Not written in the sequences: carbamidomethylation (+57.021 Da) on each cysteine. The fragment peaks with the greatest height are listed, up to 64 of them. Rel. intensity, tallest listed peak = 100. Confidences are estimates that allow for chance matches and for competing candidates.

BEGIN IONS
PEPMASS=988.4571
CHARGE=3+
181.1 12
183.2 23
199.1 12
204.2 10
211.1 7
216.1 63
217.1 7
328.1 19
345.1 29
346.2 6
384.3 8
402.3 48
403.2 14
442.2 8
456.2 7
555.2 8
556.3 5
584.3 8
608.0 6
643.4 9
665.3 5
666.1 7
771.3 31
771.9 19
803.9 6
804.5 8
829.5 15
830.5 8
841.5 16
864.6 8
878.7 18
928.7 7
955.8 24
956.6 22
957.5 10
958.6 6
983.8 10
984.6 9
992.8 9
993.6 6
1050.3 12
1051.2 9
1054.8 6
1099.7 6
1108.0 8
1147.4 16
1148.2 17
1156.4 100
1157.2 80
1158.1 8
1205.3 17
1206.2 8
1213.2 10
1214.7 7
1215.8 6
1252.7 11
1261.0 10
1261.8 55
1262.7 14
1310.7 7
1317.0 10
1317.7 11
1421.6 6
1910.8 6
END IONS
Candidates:
1. SQEPIPDDQKVS[Phospho]DDDKEKGEGALPTGK (almost certain, 99%)
Elemental formula: C120H196N33O52P | Mass error: +1.7 ppm | Backbone bonds with an ion: 11 of 26 | Order not fixed by the main ion series: S1-Q2, D7-D14, K16-K18, G19-E20, G21-L23, P24-T25, G26-K27
Assignments: 1156.4 [y_21 2+]; 216.1 [b_2]; 1261.8 [y_23 2+]; 402.3 [y_4]; 345.1 [b_3]; 955.8 [prec-H3PO4 3+]; 328.1 [b_3-NH3]; 1205.3 [y_22 2+]; 829.5 [y_9]; 403.2 [y_4 13C]; 199.1 [b_2-NH3]; 1050.3 [y_20-H3PO4 2+]; 1252.7 [y_23-H2O 2+]; 204.2 [y_2]; 643.4 [y_7]; 992.8 [y_19-H3PO4 2+]; 1108.0 [y_21-H3PO4 2+]; 384.3 [y_4-H2O or b_7 2+]; 442.2 [b_4]; 864.6 [y_17-H3PO4 2+]; 830.5 [y_9 13C]; 555.2 [b_5]; 1214.7 [y_12]; 928.7 [y_18-H3PO4 2+]; 1215.8 [y_12 13C]; 803.9 [y_22 3+]; 1421.6 [b_13-H3PO4]; 608.0 [y_12 2+]; 665.3 [y_13 2+]

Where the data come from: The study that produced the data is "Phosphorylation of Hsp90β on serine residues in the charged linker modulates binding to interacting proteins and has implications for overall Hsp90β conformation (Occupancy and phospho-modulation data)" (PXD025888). The biological material was derived from Homo sapiens. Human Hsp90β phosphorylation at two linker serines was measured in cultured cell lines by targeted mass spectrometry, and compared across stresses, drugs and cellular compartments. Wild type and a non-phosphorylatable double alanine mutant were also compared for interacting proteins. Tandem mass spectra were obtained on Orbitrap Fusion. Fragment masses are of low resolution, good to about 0.5 m/z.